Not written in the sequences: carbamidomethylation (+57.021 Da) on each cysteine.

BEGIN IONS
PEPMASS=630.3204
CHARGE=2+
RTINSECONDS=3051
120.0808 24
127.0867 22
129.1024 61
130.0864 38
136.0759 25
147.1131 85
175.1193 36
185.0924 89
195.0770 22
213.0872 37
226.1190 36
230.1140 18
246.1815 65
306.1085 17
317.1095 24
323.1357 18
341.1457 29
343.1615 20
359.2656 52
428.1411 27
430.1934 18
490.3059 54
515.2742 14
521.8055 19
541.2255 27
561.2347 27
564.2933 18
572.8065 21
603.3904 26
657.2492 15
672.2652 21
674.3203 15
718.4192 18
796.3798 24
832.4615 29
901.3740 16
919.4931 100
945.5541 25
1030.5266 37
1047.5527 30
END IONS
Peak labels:
- y1, 147.11
- y2, 246.18
- y3, 359.27
- y4, 490.31
- y5, 603.39
- y6, 718.42
- y7, 832.46
- y8, 919.49
- y9, 1047.55
- y10++, 572.81
- b2, 213.09
- b3, 341.15
- b6, 657.25
- b8, 901.37
- y1-H2O, 129.10
- y1-NH3, 130.09
- y9-NH3, 1030.53
- y9-H2O++, 515.27
- y10-NH3++, 564.29
- b2-H2O, 195.08
- b3-H2O, 323.14
- a2, 185.09
- internal-PQ, 226.12
- internal-SND, 317.11
- internal-NDI, 343.16
- internal-SNDI, 430.19
Likeliest peptide: DPQSNDIMLVK
Match confidence: firm, 99%
Competing matches: none
Modifications: none; Chemical formula: C53H90N14O19S; Calculated monoisotopic mass: 1258.6227 Da; Precursor error: +2.8 ppm; Intensity explained: 75%; Bonds covered: 10 of 10; Protein's organism: Homo sapiens; Neutral mass: 1258.626 Da; Residues the ladder does not order: none

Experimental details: The sample derives from Homo sapiens. Recorded for this sample: clinical group: histologically normal; time: adult; material: natural killer cells; extract: SDS-PAGE gel protein fractionation; method: gel fractionation, LTQ Orbitrap Elite; fraction: 21. The method of fragmentation was HCD.